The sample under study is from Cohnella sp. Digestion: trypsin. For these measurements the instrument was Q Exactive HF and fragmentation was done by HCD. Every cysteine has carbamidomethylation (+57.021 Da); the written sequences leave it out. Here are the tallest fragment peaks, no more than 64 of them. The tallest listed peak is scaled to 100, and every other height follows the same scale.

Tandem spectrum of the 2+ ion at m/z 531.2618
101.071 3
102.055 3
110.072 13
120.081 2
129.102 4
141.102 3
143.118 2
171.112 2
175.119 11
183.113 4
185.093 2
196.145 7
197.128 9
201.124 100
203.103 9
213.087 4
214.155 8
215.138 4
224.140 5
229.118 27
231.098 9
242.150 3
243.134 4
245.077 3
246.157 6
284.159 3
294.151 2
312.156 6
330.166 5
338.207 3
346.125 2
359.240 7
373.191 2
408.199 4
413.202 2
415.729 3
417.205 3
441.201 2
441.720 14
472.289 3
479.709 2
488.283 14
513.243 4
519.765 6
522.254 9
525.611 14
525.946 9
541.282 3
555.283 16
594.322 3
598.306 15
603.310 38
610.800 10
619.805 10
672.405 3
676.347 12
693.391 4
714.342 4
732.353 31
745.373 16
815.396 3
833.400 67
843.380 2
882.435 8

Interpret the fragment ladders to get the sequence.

Charge 2+ and m/z 531.2618 put the neutral mass of the precursor at 1060.509 Da.

Here is the y series, read from the C-terminus and starting from water plus a proton (19.018):
y1 175.119: +156.101 = R
y2 246.157: +71.038 = A
y3 359.240: +113.083 = L/I
y4 488.283: +129.043 = E
y5 603.310: +115.027 = D
y6 732.353: +129.043 = E
y7 833.400: +101.047 = T
Remaining mass between the last y ion and MH+: 228.12 = a gap, perhaps D + L/I, or E + V

b ladder as read from the N-terminus, with a proton (1.007) as the base:
b2 229.118: +228.111 = a gap, perhaps D + L/I, or E + V, or M + P
b3 330.166: +101.048 = T

That gives {228.111}TEDELAR; these steps do not settle the rest. L = Leu or Ile.

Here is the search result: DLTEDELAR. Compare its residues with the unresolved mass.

DL accounts for the 228.111 gap (calc. 228.111).
Total: 1060.504 Da calculated, 1060.509 Da from the precursor.

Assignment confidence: 99%
Peaks accounted for: E immonium 102.055; y1 175.119; int LT-H2O 197.128; a2 201.124; int TE-CO 203.103; int TE-H2O 213.087; int LT 215.138; b2 229.118; int TE 231.098; int EL 243.134; int ED 245.077; y2 246.157; b3-H2O 312.156; b3 330.166; int TED 346.125; y3 359.240; y7-H2O^2 408.199; y7^2 417.205; b4-H2O 441.201; y4 488.283; prec-H2O^2 522.254; y5 603.310; y6-H2O 714.342; y6 732.353; y7-H2O 815.396; y7 833.400